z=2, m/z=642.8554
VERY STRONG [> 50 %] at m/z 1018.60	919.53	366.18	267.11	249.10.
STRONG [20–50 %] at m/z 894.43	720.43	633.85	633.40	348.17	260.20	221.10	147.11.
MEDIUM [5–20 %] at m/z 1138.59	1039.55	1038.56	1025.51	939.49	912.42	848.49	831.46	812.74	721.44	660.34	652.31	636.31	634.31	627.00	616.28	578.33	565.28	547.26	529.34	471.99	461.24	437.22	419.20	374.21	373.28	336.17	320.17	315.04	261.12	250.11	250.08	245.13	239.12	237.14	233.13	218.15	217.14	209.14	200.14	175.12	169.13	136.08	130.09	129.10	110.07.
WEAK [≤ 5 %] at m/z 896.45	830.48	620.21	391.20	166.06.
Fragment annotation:
m/z 147.11: y1+
m/z 260.20: y2+
m/z 373.28: y3+
m/z 633.40: y5+
m/z 720.43: y6+
m/z 848.49: y7+
m/z 919.53: y8+
m/z 1018.60: y9+
m/z 578.33: y10++
m/z 267.11: b2+
m/z 366.18: b3+
m/z 437.22: b4+
m/z 565.28: b5+
m/z 652.31: b6+
m/z 912.42: b8+
m/z 1025.51: b9+
m/z 1138.59: b10+
m/z 129.10: y1-H2O+
m/z 130.09: y1-NH3+
m/z 830.48: y7-H2O+
m/z 831.46: y7-NH3+
m/z 249.10: b2-H2O+
m/z 348.17: b3-H2O+
m/z 419.20: b4-H2O+
m/z 547.26: b5-H2O+
m/z 239.12: a2+
m/z 633.85: prec-H2O++
m/z 209.14: internal HV-CO
m/z 233.13: internal PY-CO
m/z 237.14: internal HV
m/z 261.12: internal PY
m/z 374.21: internal PYI
m/z 461.24: internal SPYI
m/z 110.07: imm. H
m/z 136.08: imm. Y
Candidate: EHVAQSPYILK
Probability correct: 0.99
Alternative assignments: -
Formula: C59H93N15O17 | Protein match: Protein O-glucosyltransferase 3 (POGLUT3, Q7Z4H8) | Protein positions: 123-133 | Organism: Homo sapiens | Neutral mass: 1283.696 Da

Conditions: Sample: Homo sapiens. The spectra were recorded with HCD fragmentation.